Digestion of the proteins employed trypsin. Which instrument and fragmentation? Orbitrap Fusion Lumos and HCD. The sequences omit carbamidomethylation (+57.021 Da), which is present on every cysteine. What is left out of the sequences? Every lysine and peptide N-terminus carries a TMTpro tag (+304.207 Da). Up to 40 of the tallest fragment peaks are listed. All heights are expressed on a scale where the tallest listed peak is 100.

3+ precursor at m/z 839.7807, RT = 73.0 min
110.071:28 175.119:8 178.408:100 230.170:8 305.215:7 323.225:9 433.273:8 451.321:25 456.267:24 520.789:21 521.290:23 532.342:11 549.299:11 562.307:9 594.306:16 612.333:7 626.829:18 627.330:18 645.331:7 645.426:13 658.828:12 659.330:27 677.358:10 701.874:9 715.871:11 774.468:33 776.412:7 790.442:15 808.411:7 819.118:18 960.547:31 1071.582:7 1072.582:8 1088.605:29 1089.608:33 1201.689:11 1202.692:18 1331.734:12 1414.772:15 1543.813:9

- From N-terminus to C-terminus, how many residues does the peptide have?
  Residues: 19.

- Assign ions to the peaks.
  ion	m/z
y1	175.119
y5	549.299
y6	677.358
y7	790.442
y9	960.547
y10	1088.605
y11	1201.689
b1	433.273
b2	532.342
b3	645.426
b4	774.468
b5 2+	456.267
b6 2+	520.789
b7 2+	594.306
b8 2+	658.828
y10-NH3	1071.582
H immonium	110.071
cleaved tag	305.215
b6 2+ isotope	521.290
y10-NH3 isotope	1072.582
y10 isotope	1089.608

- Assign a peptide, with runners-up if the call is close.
  QVLEHEM[Oxidation]EIQGLLQSVSTR
Confidence: 0.99
Other candidates: n/a

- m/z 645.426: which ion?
  m/z: 645.426 | Ion: b3 | Description: the first 3 residues (QVL), charge 1+

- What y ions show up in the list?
  y1, y5, y6, y7, y9, y10 and y11.